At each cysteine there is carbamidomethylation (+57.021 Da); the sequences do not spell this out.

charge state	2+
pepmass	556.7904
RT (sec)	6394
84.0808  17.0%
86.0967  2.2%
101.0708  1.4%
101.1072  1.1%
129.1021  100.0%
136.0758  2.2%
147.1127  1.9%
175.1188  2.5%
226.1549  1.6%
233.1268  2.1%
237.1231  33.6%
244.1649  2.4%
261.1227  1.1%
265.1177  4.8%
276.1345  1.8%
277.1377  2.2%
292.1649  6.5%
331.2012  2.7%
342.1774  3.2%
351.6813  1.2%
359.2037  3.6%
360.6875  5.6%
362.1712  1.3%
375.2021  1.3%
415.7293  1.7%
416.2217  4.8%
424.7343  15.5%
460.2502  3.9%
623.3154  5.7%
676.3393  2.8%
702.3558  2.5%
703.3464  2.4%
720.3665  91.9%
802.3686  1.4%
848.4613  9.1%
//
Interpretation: TYKPYTPSR (confidence 99%)
PTMs: none
Theoretical neutral mass: 1111.5662 Da
Mass error: +0.0 ppm
Intensity explained: 66%
Bond coverage: 6 of 8
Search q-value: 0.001
Taxon: Helicobacter pylori
Ions assigned: {"175.1188": "y1", "359.2037": "y3", "460.2502": "y4", "623.3154": "y5", "720.3665": "y6", "360.6875": "y6^2", "848.4613": "y7", "424.7343": "y7^2", "265.1177": "b2", "342.1774": "y3-NH3", "702.3558": "y6-H2O", "703.3464": "y6-NH3", "351.6813": "y6-H2O^2", "415.7293": "y7-H2O^2", "416.2217": "y7-NH3^2", "375.2021": "b3-H2O", "237.1231": "a2", "226.1549": "internal KP", "233.1268": "internal PY-CO", "261.1227": "internal PY", "292.1649": "internal YK", "362.1712": "internal PYT", "84.0808": "immonium K-NH3", "101.1072": "immonium K", "136.0758": "immonium Y"}

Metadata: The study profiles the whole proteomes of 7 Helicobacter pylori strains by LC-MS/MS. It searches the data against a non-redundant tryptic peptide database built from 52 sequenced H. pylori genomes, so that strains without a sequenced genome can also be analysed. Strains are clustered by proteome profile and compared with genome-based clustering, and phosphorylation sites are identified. The sample: organism: Helicobacter pylori. Protease for the digest: trypsin.